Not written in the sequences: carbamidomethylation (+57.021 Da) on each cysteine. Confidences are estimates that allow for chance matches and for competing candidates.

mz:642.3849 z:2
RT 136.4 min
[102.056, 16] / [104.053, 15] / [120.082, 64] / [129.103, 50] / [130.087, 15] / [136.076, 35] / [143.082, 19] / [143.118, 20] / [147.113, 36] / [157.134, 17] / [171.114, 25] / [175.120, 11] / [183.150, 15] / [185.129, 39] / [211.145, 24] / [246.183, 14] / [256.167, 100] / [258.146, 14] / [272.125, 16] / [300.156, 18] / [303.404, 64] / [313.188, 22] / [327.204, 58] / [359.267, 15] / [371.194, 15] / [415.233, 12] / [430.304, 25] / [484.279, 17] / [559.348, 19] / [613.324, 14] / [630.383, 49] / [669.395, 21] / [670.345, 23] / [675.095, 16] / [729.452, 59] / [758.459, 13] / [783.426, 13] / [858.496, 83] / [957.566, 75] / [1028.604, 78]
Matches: {"AAIAVEVAEALVK": "99%"}
Monoisotopic mass: 1282.7497 Da | Precursor mass error: +4.4 ppm | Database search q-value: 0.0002 | Protein: ATP synthase F(1) complex subunit delta, mitochondrial (ATPsyndelta, Q9W2X6) | Residues: 142-154 | Organism: Drosophila melanogaster | Specificity: one end was not made by the enzyme
Peak assignments:
- b3, 256.167
- y8, 858.496
- y10, 1028.604
- y9, 957.566
- y7, 729.452
- b4, 327.204
- y1-18, 129.103
- y6, 630.383
- internal-AI, 185.129
- y1, 147.113
- internal-AV, 171.114
- y4, 430.304
- internal-AV-28, 143.118
- b2, 143.082
- y5, 559.348
- internal-AVE, 300.156
- internal-AI-28, 157.134
- immonium E, 102.056
- internal-AEA, 272.125
- y3, 359.267
- y1-17, 130.087
- internal-VAEA, 371.194
- y2, 246.183

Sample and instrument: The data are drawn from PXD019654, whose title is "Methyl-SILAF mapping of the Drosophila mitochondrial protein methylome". Species: Drosophila melanogaster. Digested with trypsin. Method used for fragmentation: HCD.